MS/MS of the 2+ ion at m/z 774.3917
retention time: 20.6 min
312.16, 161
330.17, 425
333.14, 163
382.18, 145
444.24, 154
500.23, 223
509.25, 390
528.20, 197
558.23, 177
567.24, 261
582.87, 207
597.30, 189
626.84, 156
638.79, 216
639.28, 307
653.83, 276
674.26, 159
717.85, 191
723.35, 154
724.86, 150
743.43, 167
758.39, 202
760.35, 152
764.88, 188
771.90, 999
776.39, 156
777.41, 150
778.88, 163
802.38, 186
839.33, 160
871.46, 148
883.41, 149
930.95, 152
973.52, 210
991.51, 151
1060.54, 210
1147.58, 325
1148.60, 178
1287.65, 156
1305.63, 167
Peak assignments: 312.16 (b3-H2O) | 330.17 (b3) | 333.14 (SASS internal) | 717.85 (y13^2) | 743.43 (y6) | 973.52 (y8) | 1060.54 (y9) | 1147.58 (y10) | 1287.65 (y12-H2O) | 1305.63 (y12)
Top hit: LESASSTEPEELKK
Confidence in the match: confident
Mods: none
Chemical formula: C65H110N16O27
Monoisotopic mass: 1546.7726 Da
Intensity explained: 25%
Order taken from the database: T7-E8, P9-K14

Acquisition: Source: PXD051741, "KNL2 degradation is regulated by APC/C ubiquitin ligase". Sample species: Arabidopsis thaliana. Sample conditions: extract: IgG bead affinity purification, in-gel tryptic digest. The digesting enzyme was trypsin. Source instrument: maXis.